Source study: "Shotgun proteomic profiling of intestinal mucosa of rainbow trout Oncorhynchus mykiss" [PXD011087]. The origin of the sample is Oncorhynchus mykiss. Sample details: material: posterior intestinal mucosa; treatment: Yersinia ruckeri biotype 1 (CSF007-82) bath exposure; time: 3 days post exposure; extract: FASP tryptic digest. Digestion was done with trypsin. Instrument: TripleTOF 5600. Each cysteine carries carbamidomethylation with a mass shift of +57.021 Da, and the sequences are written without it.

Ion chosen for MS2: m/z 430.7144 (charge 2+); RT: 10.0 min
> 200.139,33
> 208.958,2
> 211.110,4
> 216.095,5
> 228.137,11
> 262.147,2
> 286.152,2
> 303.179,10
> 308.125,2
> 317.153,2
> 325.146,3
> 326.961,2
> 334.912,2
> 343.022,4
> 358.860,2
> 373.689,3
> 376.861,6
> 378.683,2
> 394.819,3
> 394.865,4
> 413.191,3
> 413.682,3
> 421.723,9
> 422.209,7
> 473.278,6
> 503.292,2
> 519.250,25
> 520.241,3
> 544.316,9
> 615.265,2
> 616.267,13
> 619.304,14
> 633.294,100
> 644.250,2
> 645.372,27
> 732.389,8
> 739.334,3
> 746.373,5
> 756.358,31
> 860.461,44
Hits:
1) NLNSEQR [90%]
Molecular formula: C33H57N13O14
Backbone bonds with an ion: 4 of 6
Neutral mass: 859.414 Da
Residues the ladder does not order: S4-E5, Q6-R7
Peak labels:
  303.179 y2 +QR
  519.250 y4 +SE
  633.294 y5 +N
  317.153 y5²⁺
  746.373 y6 +L
  373.689 y6²⁺
  228.137 b2 +NL
  286.152 y2-NH3
  616.267 y5-NH3
  211.110 b2-NH3
  325.146 b3-NH3
  200.139 a2
  422.209 parent-NH3²⁺